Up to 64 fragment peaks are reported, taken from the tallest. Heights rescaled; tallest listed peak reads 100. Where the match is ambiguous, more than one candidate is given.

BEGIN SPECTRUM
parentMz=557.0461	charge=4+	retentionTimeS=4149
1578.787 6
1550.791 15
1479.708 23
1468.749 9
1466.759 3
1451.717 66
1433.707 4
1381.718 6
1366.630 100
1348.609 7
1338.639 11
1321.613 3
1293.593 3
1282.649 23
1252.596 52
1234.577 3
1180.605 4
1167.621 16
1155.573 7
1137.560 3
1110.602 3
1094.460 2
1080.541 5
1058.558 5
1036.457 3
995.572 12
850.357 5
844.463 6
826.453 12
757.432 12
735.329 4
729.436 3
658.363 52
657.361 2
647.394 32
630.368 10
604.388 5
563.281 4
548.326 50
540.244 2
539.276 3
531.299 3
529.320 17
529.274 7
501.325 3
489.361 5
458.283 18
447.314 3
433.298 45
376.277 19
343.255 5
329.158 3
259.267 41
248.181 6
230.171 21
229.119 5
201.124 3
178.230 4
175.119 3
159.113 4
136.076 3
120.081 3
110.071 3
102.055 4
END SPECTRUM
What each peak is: no assignments
Best hit: no peptide assigned

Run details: Taxon: Bacillus subtilis PY79. The sample: strain: PY79; material: mature spores; extract: high pH reversed-phase peptide fraction; fraction: 1. Cleaved with trypsin. The measurements were made on Orbitrap Fusion.